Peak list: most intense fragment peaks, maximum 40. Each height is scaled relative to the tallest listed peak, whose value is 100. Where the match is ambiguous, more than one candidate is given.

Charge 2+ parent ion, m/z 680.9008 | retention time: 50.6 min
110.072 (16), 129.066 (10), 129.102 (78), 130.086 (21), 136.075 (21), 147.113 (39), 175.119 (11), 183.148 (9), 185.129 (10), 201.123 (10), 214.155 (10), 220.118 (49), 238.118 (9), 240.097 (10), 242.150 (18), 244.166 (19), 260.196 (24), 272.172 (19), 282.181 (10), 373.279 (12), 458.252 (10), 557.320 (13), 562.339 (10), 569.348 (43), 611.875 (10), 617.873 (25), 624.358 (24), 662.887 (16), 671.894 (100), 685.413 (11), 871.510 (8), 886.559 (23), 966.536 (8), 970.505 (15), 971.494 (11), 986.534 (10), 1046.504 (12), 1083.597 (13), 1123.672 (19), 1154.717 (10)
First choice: LPALTVH(cam)VTQPK (prob. 0.35) or FEARLVQGSILK (prob. 0.30)
Measured neutral mass: 1359.787 Da
Fragment assignments for the leading candidate:
671.894: precursor-H2O++
129.102: y1-H2O+
147.113: y1+
624.358: y11++
130.086: y1-NH3+
244.166: y2+
110.072: imm. H
282.181: b3+
183.148: a2+
966.536: y8+

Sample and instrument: Species of origin: Homo sapiens. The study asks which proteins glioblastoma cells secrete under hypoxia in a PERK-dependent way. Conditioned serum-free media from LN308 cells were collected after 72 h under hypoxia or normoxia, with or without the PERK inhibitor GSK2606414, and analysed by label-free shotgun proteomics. Sample details: strain: LN308 glioblastoma cell line; material: conditioned medium (secretome); medium: serum-free DMEM; extract: ethanol-precipitated proteins, tryptic digest. The peptides come from proteins digested with trypsin. Fragmentation by HCD; spectra measured on Q Exactive.